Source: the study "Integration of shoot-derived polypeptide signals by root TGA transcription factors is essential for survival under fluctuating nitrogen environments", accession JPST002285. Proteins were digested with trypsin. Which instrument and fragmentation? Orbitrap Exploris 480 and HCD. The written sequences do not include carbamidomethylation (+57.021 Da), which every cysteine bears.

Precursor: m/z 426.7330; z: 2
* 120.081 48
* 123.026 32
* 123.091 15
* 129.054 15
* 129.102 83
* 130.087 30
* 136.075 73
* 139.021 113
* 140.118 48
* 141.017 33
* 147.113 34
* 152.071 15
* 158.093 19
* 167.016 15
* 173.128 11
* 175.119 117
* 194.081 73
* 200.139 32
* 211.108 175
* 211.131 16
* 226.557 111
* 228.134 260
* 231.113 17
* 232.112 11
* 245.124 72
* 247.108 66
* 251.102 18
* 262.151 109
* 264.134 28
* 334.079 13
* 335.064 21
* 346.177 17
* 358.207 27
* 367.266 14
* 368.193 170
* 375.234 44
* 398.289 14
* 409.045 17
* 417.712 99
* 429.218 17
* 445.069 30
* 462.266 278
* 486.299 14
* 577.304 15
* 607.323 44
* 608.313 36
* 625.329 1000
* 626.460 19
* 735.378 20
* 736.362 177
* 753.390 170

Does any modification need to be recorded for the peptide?
Negative.

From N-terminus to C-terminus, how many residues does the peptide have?
Length: 7 residues.

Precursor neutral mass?
Subtract 1.00728 from the m/z and multiply the result by 2: 851.451 Da.

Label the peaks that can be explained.
imm Y = 136.08; y1-NH3 = 158.09; y1 = 175.12; a2 = 200.14; b2-NH3 = 211.11; b2 = 228.13; y2-NH3 = 245.12; int. YS = 251.10; y2 = 262.15; y3-NH3 = 358.21; y6-H2O++ = 368.19; y3 = 375.23; y4 = 462.27; y5-H2O = 607.32; y5 = 625.33; y6-H2O = 735.38; y6-NH3 = 736.36; y6 = 753.39

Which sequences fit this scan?
1. VQYSLSR (0.99)